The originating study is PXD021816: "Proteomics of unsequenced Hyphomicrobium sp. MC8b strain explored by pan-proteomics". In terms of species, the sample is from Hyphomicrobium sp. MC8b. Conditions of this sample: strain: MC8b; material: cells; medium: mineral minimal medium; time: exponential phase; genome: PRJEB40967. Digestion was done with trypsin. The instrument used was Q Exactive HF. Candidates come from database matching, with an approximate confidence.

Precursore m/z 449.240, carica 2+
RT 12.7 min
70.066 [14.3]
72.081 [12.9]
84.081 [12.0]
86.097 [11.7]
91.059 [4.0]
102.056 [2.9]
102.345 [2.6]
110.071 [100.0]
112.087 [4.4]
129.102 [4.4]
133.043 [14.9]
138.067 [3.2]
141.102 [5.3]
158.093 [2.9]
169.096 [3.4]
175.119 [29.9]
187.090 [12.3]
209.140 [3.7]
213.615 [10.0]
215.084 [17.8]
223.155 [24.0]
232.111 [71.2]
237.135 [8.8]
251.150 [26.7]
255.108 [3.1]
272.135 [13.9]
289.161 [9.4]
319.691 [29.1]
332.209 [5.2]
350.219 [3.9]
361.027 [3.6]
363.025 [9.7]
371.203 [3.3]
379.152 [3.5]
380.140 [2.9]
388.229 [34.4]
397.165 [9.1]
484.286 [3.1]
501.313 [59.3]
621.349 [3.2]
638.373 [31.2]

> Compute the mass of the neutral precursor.
It is 896.465 Da, since (m/z − 1.00728) × 2 gives that value.

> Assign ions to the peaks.
175.12 -> y1, 289.16 -> y2, 388.23 -> y3, 501.31 -> y4, 638.37 -> y5, 319.69 -> y5 2+, 397.17 -> b3, 158.09 -> y1-NH3, 272.14 -> y2-NH3, 371.20 -> y3-NH3, 484.29 -> y4-NH3, 621.35 -> y5-NH3, 379.15 -> b3-H2O, 133.04 -> a1, 232.11 -> a2, 209.14 -> int. VH-CO, 223.16 -> int. HI-CO, 237.14 -> int. VH, 251.15 -> int. HI, 350.22 -> int. VHI, 72.08 -> immonium V, 86.10 -> immonium L/I, 110.07 -> immonium H, 112.09 -> immonium R-NH3

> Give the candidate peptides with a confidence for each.
C(cam)VHIVNR
Certainty: high, 99%

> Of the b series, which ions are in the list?
b3.

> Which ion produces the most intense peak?
That's immonium H at m/z 110.071, in other words the immonium ion of histidine.